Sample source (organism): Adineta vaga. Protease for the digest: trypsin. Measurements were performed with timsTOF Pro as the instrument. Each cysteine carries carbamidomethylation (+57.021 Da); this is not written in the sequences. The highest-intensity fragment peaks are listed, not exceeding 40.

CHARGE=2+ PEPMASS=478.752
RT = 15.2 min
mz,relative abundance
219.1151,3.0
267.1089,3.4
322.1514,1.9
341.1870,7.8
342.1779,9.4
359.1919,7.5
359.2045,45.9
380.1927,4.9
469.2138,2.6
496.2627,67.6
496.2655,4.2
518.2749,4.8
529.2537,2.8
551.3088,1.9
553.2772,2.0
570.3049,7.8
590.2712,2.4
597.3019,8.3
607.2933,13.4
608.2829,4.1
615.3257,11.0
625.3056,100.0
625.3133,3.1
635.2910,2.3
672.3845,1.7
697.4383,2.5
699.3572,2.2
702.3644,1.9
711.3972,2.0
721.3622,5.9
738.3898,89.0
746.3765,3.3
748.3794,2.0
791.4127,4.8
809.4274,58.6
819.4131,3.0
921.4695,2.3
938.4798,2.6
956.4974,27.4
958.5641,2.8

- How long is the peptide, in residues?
  8 residues in total.

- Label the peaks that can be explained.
  359.2045 -> y3 +PSR, 496.2627 -> y4 +H, 625.3056 -> y5 +E, 738.3898 -> y6 +I, 809.4274 -> y7 +A, 219.1151 -> b2 +FA, 342.1779 -> y3-NH3, 607.2933 -> y5-H2O, 608.2829 -> y5-NH3, 721.3622 -> y6-NH3, 791.4127 -> y7-H2O, 956.4974 -> p, 267.1089 -> internal EH, 322.1514 -> internal HPS, 380.1927 -> internal IEH

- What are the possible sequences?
  FAIEHPSR
Match probability: 0.99